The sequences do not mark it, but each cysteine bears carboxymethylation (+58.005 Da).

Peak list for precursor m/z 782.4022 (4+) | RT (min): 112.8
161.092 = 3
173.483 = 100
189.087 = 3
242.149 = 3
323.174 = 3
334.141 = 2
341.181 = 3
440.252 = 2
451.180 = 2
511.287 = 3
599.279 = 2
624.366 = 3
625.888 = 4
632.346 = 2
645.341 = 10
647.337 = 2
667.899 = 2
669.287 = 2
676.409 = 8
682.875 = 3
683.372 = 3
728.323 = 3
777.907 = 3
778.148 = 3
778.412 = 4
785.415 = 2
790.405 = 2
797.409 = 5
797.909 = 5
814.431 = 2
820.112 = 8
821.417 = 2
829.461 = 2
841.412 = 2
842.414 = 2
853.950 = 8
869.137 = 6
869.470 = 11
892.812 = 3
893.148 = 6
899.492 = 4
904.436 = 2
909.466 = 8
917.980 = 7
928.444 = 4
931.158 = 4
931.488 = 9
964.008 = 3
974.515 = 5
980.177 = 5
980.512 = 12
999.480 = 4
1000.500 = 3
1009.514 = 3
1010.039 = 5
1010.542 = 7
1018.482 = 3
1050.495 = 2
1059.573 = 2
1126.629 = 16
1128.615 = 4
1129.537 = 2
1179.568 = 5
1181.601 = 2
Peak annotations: 161.092 a2+, 189.087 b2+, 323.174 y5++, 334.141 FDA internal, 341.181 PDK internal, 440.252 PDKV internal, 451.180 b4+, 511.287 PDKVA internal, 632.346 y11++, 645.341 y5+, 669.287 b6+, 682.875 y12++, 683.372 y12++ 13C, 777.907 precursor-H2O++++, 778.148 precursor-NH3++++, 790.405 b22+++, 797.409 y14++, 797.909 y14++ 13C, 820.112 y22+++, 829.461 y7+, 853.950 y15++, 869.137 y23+++, 869.470 y23+++ 13C, 892.812 y24+++, 893.148 y24+++ 13C, 909.466 y16-NH3++, 917.980 y16++, 931.158 y25+++, 931.488 y25+++ 13C, 974.515 y17++, 980.177 y26+++, 980.512 y26+++ 13C, 1010.039 y18++, 1010.542 y18++ 13C, 1059.573 y19++, 1126.629 y10+, 1179.568 b11+
Proposed peptide: TSFDAFPDKVAIQLNDTHPSLAIPELMR, almost certain, 99%
Modified residues: none; Formula: C140H220N36O43S; Share of listed intensity explained: 51%; Residues whose order the peaks leave open: T1-S2, P7-K9, N15-D16, P19-L21, P24-R28

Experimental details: Taxon: Sus scrofa. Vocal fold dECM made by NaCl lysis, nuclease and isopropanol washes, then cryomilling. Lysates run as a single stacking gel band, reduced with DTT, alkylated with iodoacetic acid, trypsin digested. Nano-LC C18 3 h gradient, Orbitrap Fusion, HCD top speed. Conditions of this sample: material: vocal fold; treatment: native (not decellularized). Proteolysis was carried out with trypsin. Spectrometer: Orbitrap Fusion.